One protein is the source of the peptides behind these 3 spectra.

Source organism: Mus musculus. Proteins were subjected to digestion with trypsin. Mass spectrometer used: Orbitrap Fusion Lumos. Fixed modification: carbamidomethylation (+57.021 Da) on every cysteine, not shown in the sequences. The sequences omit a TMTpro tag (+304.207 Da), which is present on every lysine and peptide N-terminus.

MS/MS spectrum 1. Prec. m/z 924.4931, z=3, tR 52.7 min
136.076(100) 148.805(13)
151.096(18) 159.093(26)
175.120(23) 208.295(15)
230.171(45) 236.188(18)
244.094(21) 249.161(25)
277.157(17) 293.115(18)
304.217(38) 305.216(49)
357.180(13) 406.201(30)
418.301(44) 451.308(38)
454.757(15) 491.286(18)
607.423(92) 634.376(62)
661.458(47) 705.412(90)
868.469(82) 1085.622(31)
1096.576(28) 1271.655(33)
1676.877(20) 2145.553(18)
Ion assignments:
175.120 y1 +R
607.423 y2 +K
304.217 y2 2+
1271.655 y7
418.301 b1 +I
634.376 b3 +TD
705.412 b4 +A
868.469 b5 +Y
1096.576 b7 +LD
244.094 internal DQ
249.161 internal YL-CO
277.157 internal YL
293.115 internal YE
357.180 internal LDQ
136.076 imm. Y
159.093 imm. W
305.216 intact tag
Proposed sequence: ITDAYLDQYLWYEADKR
Certainty: very strong

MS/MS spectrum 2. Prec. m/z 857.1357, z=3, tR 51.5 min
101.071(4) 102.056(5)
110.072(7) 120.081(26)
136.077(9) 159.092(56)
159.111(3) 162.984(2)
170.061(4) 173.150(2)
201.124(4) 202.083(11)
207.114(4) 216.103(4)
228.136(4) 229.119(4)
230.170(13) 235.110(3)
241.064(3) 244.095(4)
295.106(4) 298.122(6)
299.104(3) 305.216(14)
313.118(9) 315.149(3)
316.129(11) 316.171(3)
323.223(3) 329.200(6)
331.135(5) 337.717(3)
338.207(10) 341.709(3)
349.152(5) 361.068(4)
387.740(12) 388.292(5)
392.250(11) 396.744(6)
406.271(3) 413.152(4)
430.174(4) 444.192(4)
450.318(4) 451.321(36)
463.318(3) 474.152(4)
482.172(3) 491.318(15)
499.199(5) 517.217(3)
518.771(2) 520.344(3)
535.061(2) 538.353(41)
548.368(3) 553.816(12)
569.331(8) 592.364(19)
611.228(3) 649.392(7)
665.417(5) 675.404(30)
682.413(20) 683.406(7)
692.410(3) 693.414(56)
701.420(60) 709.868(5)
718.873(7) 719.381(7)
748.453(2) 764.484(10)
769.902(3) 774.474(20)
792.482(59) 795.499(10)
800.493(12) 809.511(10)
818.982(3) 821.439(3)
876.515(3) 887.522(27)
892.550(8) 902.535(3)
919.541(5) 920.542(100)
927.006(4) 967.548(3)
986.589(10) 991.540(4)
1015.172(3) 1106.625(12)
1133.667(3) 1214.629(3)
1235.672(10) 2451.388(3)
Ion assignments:
451.321 y1 +K
538.353 y2 +S
701.420 y3 +Y
800.493 y4 +V
887.522 y5 +S
986.589 y6 +V
1133.667 y7 +F
392.250 b1 +S
491.318 b2 +V
592.364 b3 +T
693.414 b4 +T
792.482 b5 +V
920.542 b6 +Q
1106.625 b7 +W
1235.672 b8 +E
520.344 y2-H2O
683.406 y3-H2O
675.404 b4-H2O
774.474 b5-H2O
902.535 b6-H2O
463.318 a2
665.417 a4
764.484 a5
892.550 a6
201.124 internal VT
202.083 internal NS
207.114 internal SF-CO
228.136 internal VQ
235.110 internal SF
244.095 internal EN
298.122 internal WE-H2O
315.149 internal QW
316.129 internal WE
349.152 internal NSF
430.174 internal WEN
444.192 internal QWE
101.071 imm. Q
102.056 imm. E
120.081 imm. F
136.077 imm. Y
159.092 imm. W
305.216 intact tag
Proposed sequence: SVTTVQWENSFVSVYSK
Certainty: very strong

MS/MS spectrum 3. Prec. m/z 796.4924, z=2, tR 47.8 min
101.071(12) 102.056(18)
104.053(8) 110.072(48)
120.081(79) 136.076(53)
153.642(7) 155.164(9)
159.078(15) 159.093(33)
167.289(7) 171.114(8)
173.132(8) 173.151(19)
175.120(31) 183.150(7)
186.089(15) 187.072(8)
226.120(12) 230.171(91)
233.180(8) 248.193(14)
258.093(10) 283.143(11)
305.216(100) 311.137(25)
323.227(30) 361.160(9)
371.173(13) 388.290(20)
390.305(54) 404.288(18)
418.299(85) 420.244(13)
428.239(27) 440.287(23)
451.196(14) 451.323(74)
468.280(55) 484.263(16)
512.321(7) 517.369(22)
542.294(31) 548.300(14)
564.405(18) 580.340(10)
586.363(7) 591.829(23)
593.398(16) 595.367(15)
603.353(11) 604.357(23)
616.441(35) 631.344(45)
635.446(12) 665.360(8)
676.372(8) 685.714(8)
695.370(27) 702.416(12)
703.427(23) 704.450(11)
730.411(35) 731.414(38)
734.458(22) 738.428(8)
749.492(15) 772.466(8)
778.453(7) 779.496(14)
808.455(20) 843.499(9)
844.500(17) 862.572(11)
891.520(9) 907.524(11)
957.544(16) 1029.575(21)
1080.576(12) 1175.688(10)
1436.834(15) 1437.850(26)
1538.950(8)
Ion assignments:
451.323 y1 +K
564.405 y2 +L
635.446 y3 +A
749.492 y4 +N
862.572 y5 +L
468.280 b1 +Y
631.344 b2 +Y
730.411 b3 +V
843.499 b4 +L
957.544 b5 +N
440.287 a1
603.353 a2
702.416 a3
136.076 imm. Y
305.216 intact tag
Proposed sequence: YYVLNALK
Certainty: very strong

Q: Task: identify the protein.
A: Pre-mRNA-processing-splicing factor 8 (Prpf8, Q99PV0).